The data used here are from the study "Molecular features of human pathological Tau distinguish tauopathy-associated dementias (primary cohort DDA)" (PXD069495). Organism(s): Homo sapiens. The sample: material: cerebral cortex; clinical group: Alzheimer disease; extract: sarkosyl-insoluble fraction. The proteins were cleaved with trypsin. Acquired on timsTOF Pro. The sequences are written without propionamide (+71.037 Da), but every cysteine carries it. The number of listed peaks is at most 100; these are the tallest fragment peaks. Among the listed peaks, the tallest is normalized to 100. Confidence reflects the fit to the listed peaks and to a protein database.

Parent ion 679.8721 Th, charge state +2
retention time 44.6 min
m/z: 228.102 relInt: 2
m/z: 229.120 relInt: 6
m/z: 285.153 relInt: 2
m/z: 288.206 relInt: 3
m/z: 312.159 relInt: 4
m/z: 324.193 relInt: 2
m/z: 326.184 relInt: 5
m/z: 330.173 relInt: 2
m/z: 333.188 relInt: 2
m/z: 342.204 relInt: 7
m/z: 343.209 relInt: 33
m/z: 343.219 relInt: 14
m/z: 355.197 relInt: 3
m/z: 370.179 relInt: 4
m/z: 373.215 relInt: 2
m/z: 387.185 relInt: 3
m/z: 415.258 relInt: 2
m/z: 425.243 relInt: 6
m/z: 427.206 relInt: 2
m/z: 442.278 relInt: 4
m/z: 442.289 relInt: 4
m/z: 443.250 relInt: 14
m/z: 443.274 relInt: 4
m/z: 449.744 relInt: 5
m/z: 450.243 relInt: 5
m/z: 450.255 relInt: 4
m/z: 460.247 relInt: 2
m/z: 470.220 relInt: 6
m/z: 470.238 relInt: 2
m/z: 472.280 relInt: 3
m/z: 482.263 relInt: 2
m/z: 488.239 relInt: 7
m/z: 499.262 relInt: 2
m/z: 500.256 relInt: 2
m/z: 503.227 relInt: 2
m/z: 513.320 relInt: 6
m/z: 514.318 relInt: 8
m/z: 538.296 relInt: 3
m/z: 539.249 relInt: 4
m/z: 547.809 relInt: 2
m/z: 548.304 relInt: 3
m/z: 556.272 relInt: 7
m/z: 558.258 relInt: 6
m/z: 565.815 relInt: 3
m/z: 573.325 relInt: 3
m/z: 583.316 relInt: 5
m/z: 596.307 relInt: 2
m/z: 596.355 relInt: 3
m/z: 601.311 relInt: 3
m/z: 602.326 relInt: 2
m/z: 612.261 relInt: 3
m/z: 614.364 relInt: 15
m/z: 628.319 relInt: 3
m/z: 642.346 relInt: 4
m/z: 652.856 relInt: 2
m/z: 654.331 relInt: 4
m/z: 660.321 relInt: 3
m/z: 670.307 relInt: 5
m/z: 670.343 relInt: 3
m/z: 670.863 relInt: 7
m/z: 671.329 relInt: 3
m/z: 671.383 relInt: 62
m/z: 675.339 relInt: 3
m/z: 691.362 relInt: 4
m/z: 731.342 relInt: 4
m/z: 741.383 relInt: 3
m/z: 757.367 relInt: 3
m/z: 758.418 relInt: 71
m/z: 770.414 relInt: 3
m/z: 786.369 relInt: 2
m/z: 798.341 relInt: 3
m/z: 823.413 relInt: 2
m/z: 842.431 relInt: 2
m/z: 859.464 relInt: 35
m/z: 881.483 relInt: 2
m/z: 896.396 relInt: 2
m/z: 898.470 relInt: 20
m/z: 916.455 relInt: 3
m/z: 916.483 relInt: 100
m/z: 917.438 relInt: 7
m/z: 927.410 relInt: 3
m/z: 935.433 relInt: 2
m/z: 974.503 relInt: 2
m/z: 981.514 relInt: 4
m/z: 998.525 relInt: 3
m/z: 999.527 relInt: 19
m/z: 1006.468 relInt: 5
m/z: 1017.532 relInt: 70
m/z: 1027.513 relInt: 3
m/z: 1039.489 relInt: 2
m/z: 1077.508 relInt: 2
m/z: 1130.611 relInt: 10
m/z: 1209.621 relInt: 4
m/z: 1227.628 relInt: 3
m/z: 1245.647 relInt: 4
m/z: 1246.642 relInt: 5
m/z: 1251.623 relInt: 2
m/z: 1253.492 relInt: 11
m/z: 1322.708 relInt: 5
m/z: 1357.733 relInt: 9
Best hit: LDLTGTSGTAVPAR
Probability correct: 0.99
Formula: C57H99N17O21
Calculated mass: 1357.7201 Da
Error: +7.0 ppm
Intensity explained: 70%
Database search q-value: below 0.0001
Species: Homo sapiens
Measured neutral mass: 1357.730 Da
Residues whose order the peaks leave open: P12-R14
Annotated peaks: y3 = 343.209, y4 = 442.278, y5 = 513.320, y6 = 614.364, y7 = 671.383, y8 = 758.418, y9 = 859.464, y10 = 916.483, y11 = 1017.532, y12 = 1130.611, y12(2+) = 565.815, y13 = 1245.647, b2 = 229.120, b3 = 342.204, b4 = 443.250, b6 = 601.311, y3-NH3 = 326.184, y6-H2O = 596.355, y8-NH3 = 741.383, y9-NH3 = 842.431, y10-H2O = 898.470, y10-H2O(2+) = 449.744, y11-H2O = 999.527, y13-H2O = 1227.628, b3-H2O = 324.193, b4-H2O = 425.243, b5-H2O = 482.263, b6-H2O = 583.316, b7-H2O = 670.343, b11-H2O = 998.525, a4 = 415.258, a6 = 573.325, prec-H2O(2+) = 670.863, internal DLTG = 387.185, y10-H2O(2+)+i = 450.243, y13+i = 1246.642